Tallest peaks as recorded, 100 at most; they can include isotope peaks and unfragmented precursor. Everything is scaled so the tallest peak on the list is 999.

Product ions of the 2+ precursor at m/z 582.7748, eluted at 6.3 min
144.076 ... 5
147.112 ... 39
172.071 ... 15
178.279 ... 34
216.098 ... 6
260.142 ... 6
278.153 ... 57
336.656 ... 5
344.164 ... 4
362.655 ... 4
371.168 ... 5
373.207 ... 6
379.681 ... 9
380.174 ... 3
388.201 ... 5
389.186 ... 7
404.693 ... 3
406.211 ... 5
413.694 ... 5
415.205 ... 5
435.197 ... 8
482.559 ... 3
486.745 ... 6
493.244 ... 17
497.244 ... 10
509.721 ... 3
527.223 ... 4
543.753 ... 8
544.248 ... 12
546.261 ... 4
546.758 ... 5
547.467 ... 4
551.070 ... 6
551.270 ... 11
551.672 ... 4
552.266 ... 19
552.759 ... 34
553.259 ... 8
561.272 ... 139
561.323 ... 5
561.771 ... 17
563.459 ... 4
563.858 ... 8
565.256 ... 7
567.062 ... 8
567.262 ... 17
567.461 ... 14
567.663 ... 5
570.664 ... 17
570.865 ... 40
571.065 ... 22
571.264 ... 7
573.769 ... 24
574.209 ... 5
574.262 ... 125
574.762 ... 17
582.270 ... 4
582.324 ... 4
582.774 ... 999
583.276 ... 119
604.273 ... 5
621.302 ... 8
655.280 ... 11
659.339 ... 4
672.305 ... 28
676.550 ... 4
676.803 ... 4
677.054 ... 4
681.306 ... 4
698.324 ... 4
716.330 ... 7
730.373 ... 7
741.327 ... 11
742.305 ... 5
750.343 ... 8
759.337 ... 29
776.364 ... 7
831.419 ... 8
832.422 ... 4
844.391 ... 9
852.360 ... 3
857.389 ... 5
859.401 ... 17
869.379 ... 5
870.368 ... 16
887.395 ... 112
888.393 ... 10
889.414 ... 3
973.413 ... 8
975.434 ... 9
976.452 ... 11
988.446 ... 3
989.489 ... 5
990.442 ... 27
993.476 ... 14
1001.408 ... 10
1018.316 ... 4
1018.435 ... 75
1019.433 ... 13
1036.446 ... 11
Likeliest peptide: (carb)-QSREQSQMK (0.85)
Modifications: carbamylation on the N-terminus
Formula: C44H77N17O18S
Monoisotopic mass: 1163.5353 Da
Bond coverage: 7 of 8
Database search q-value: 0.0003
From protein: Liprin-alpha-1 (PPFIA1, Q13136)
Protein positions: 262-270
Peak annotations: 147.112 (y1 +K), 278.153 (y2 +M), 406.211 (y3 +Q), 493.244 (y4 +S), 621.302 (y5 +Q), 750.343 (y6 +E), 993.476 (y8 +SR), 497.244 (y8++), 172.071 (b1 +(carb)-Q), 415.205 (b3 +SR), 544.248 (b4 +E), 672.305 (b5 +Q), 336.656 (b5++), 759.337 (b6 +S), 380.174 (b6++), 887.395 (b7 +Q), 1018.435 (b8 +M), 509.721 (b8++), 260.142 (y2-H2O), 388.201 (y3-H2O), 389.186 (y3-NH3), 604.273 (y5-NH3), 889.414 (y7-NH3), 976.452 (y8-NH3), 527.223 (b4-NH3), 655.280 (b5-NH3), 741.327 (b6-H2O), 742.305 (b6-NH3), 371.168 (b6-H2O++), 869.379 (b7-H2O), 870.368 (b7-NH3), 435.197 (b7-H2O++), 1001.408 (b8-NH3), 144.076 (a1), 859.401 (a7), 990.442 (a8), 573.769 (parent-H2O++), 574.262 (parent-NH3++), 582.774 (parent++), 216.098 (int(QS)), 574.762 (parent-NH3++ isotope), 583.276 (parent++ isotope), 888.393 (b7 isotope), 1019.433 (b8 isotope)

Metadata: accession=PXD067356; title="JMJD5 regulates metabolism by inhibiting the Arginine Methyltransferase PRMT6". Species in the dataset: Homo sapiens and Mus musculus. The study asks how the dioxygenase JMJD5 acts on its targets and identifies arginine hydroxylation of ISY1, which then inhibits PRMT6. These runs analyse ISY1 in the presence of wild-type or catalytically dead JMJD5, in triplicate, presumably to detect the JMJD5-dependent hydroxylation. Recorded for this sample: genotype: JMJD5 catalytically dead mutant. Protease: trypsin. Fragment spectra were generated by HCD and measured on Orbitrap Fusion Lumos.